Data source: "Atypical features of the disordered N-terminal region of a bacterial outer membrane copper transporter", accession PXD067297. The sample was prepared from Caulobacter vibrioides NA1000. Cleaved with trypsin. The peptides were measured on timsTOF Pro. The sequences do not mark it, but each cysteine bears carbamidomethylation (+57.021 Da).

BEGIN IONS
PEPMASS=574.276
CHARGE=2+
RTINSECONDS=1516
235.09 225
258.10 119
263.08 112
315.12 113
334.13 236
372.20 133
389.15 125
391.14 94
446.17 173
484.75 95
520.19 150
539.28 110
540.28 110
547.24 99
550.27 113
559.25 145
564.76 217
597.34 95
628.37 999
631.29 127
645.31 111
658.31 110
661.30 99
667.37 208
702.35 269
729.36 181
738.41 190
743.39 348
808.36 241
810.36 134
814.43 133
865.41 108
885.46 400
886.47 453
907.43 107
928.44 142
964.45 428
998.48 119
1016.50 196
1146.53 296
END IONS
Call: MMAADPALKAE
Conf.: confident, 99%
Other candidates: none
Molecular formula: C48H82N12O16S2 | Calculated mass: 1146.5413 Da | Matched intensity: 46% | Backbone bonds with an ion: 5 of 10 | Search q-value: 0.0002 | From protein: Peptidase, M14 family (CCNA_00313, A0A0H3C5L8) | Termini: one end was not made by the enzyme | Order not fixed by the main ion series: P6-E11
Assigned peaks: y6 at 628.37, y7 at 743.39, y7++ at 372.20, y8 at 814.43, y9 at 885.46, y10 at 1016.50, b2 at 263.08, b3 at 334.13, b5 at 520.19, y10-H2O at 998.48, a2 at 235.09, MAAD internal at 389.15, y9 isotope at 886.47